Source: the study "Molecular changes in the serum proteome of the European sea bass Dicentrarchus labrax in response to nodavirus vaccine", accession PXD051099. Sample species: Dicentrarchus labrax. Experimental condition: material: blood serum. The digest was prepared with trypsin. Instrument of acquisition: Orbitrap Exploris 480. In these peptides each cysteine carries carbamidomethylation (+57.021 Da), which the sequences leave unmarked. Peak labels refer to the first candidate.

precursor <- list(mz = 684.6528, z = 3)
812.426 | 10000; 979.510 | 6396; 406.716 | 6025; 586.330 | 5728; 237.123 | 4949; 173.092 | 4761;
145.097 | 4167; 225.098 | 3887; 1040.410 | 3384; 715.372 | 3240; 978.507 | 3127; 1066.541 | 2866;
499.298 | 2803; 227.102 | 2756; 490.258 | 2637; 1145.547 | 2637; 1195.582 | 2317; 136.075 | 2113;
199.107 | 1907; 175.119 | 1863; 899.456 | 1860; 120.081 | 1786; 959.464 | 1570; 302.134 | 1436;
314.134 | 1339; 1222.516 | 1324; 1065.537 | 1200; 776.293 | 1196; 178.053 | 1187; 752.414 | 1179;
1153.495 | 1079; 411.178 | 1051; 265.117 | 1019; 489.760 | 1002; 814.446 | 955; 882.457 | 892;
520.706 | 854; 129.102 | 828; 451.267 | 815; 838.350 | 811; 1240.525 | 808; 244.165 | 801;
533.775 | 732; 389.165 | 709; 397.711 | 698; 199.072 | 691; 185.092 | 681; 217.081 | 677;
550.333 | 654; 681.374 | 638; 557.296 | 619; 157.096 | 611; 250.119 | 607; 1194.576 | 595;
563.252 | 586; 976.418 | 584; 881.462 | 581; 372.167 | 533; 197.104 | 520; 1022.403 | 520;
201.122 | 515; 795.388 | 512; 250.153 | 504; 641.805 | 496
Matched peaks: 120.081 (immonium F), 136.075 (immonium Y), 157.096 (int SP-CO), 175.119 (y1), 185.092 (int SP), 197.104 (int SH-CO), 199.072 (int ES-H2O), 199.107 (int PE-CO), 201.122 (int LS), 217.081 (int ES), 225.098 (int SH), 227.102 (int PE), 237.123 (a2), 250.153 (y4²⁺), 265.117 (b2), 314.134 (int SPE), 372.167 (int FSH), 397.711 (y7-H2O²⁺), 406.716 (y7²⁺), 499.298 (y4), 520.706 (b8²⁺), 586.330 (y5), 715.372 (y6), 812.426 (y7), 838.350 (b6), 899.456 (y8), 1022.403 (b8-H2O), 1040.410 (b8), 1153.495 (b9), 1222.516 (b10-H2O), 1240.525 (b10)
ID: TYFSHW[+15.9949]SDLSPESPQVR
Probability: 0.60
Competing matches: TYFSH[+15.9949]WSDLSPESPQVR, 0.10; other, 0.30